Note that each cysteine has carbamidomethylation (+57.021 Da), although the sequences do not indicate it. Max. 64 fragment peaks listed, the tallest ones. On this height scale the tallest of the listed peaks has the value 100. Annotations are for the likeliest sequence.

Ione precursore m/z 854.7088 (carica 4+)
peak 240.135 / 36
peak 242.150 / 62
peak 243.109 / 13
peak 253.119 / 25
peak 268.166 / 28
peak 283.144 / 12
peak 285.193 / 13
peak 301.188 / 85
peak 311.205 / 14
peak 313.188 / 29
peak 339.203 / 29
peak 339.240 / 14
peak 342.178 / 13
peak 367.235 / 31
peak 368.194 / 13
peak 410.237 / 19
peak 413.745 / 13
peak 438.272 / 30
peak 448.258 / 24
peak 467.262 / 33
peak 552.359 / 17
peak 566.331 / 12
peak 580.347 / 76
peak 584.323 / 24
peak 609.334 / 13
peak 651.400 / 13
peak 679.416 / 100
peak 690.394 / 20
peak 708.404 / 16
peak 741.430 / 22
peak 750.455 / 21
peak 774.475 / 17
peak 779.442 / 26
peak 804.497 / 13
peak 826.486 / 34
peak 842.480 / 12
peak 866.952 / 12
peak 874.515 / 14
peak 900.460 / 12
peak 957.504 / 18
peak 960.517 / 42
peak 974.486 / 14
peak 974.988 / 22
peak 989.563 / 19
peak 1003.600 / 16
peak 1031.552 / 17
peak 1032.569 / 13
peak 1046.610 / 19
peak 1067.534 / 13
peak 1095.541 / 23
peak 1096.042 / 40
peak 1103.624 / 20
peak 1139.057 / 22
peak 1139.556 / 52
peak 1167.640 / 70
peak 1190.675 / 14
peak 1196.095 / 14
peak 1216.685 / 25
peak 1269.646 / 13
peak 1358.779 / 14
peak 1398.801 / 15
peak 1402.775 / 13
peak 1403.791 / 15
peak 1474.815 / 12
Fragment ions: 301.188 y3 | 448.258 y4 | 690.394 y6 | 874.515 y8 | 974.486 y18^2 | 974.988 y18^2 iso1 | 1095.541 y21^2 | 1096.042 y21^2 iso1 | 1139.057 y22^2 | 1139.556 y22^2 iso1 | 1216.685 y11 | 1402.775 y13
Rank 1: TVPAAVAGIVFLSGGQSEEEASVNLDAINKFPGK (fairly confident)
Chemical formula: C152H243N39O50 | Mass error: +11.4 ppm | Backbone bonds with an ion: 9 of 33 | Neutral mass: 3414.806 Da | Residues whose order the peaks leave open: T1-L12, G14-Q16, S17-A21, S22-V23, N24-D26, A27-I28, N29-K30, P32-K34

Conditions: The protease here was trypsin. Source instrument: Q Exactive HF.